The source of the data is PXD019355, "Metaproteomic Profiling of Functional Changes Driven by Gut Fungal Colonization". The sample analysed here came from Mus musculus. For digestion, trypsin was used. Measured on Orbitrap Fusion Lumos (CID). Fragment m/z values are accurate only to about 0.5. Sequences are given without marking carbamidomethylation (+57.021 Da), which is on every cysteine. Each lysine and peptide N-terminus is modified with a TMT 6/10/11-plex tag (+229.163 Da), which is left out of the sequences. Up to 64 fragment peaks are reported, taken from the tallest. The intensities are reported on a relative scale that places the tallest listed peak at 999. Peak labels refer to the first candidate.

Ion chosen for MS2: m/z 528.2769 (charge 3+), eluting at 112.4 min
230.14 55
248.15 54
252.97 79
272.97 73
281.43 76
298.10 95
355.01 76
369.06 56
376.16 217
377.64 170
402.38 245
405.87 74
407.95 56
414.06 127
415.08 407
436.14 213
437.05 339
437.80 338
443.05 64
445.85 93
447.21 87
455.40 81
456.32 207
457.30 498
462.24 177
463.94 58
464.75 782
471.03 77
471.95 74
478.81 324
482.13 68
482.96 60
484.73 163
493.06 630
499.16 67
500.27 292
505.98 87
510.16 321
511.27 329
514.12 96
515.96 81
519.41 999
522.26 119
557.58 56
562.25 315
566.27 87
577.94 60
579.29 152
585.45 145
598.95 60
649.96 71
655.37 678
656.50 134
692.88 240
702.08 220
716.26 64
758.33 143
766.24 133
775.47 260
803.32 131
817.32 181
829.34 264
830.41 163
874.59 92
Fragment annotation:
y3	414.06
y6	655.37
y7^2	377.64
b4	716.26
b5	829.34
b6^2	464.75
b7^2	493.06
b9^2	585.45
b10^2	649.96
y6 isotope	656.50
b5 isotope	830.41
Suggested sequence: ELDELVGAIEEH
Conf.: 75%